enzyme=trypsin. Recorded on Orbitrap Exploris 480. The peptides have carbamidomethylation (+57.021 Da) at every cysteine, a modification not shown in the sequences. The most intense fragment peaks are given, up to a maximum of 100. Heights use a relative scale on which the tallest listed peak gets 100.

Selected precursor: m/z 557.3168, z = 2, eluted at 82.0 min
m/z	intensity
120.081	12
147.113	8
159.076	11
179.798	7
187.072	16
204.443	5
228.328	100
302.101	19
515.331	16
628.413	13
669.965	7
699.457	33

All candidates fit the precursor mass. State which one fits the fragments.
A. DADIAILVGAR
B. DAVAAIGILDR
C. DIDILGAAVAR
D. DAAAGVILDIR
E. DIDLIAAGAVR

A, sequence DADIAILVGAR. Match counts for b and y ions: 5 for A, 1 for B, 0 for C, 1 for D and 0 for E.

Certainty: very high
Labelled peaks: 159.076: a2; 187.072: b2; 302.101: b3; 515.331: y5; 628.413: y6; 699.457: y7